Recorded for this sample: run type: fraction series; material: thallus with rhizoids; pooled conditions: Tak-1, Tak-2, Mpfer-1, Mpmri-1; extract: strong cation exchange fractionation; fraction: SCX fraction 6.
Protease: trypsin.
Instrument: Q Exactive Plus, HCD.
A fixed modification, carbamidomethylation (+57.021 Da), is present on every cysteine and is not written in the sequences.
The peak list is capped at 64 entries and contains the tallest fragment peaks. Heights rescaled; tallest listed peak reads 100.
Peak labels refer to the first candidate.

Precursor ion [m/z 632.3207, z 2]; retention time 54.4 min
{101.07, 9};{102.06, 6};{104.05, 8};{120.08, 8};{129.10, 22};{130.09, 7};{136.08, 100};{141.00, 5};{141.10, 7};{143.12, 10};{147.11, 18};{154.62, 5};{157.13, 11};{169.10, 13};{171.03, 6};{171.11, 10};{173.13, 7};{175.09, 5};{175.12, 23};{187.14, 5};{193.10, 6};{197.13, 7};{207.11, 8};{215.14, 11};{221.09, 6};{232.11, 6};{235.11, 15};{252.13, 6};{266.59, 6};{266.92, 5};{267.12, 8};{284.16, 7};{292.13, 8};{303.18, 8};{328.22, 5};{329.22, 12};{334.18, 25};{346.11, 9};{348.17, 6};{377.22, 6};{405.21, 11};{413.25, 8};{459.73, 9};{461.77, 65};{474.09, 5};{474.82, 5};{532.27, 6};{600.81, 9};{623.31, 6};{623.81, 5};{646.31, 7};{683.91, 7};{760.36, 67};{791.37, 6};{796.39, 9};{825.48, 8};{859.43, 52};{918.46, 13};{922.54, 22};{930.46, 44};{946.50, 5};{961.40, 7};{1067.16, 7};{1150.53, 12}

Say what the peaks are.
175.12 y1 | 532.27 y4 | 646.31 y5 | 760.36 y6 | 859.43 y7 | 930.46 y8 | 1150.53 y10 | 171.11 b2 | 334.18 b3 | 405.21 b4 | 143.12 a2 | 623.31 precursor-H2O^2+ | 623.81 precursor-NH3^2+ | 193.10 int. GY-CO | 207.11 int. YA-CO | 221.09 int. GY | 235.11 int. YA | 292.13 int. GYA | 102.06 imm E | 136.08 imm Y

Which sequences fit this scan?
LGYAVNNDLER
Estimated probability: 0.99